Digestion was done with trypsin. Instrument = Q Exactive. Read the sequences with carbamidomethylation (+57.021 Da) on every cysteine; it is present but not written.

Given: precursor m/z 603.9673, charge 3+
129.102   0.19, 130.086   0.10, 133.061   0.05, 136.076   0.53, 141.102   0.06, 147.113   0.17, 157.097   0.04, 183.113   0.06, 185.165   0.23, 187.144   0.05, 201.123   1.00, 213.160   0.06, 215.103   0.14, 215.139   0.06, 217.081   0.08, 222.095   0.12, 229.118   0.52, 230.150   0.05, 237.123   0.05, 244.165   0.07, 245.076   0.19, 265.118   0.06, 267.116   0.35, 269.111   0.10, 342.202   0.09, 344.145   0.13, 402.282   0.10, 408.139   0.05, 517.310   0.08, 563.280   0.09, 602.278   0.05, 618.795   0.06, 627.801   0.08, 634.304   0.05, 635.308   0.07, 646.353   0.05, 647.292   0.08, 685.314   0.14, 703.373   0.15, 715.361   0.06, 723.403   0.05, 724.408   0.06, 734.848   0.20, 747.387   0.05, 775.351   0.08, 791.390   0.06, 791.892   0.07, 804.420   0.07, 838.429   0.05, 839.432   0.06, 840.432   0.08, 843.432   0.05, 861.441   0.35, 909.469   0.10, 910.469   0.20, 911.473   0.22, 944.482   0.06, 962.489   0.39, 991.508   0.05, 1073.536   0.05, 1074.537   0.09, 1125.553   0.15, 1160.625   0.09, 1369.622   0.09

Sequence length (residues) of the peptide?
Number of residues: 16.

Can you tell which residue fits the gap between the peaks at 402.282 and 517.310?
The peaks are 115.028 apart, matching aspartate (D) with residue mass 115.027.

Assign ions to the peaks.
147.11 y1
402.28 y3
517.31 y4
646.35 y5
703.37 y6
804.42 y7
861.44 y8
962.49 y9
1125.55 y10
563.28 y10(2+)
627.80 y11(2+)
1369.62 y12
685.31 y12(2+)
734.85 y13(2+)
791.39 y14(2+)
229.12 b2
342.20 b3
129.10 y1-H2O
130.09 y1-NH3
843.43 y8-H2O
944.48 y9-H2O
618.80 y11-H2O(2+)
201.12 a2
185.17 int(IV-CO)
213.16 int(IV)
215.10 int(VD)
217.08 int(DE-CO)
237.12 int(YT-CO)
245.08 int(DE)
265.12 int(YT)
344.15 int(VDE)
408.14 int(DEY)
136.08 imm(Y)
791.89 y14(2+) iso1

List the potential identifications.
DLIVDEYTGTGEDRVK
Probability: 0.99

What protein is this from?
Carboxylesterase 2b (ces2b, A0A8P4GEB0), residues 383 to 398.

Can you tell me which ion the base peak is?
The peak at m/z 201.123 belongs to a2, i.e. the first 2 residues (DL), charge 1+, minus CO.

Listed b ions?
b2 and b3.

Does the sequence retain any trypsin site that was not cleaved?
1, after R14.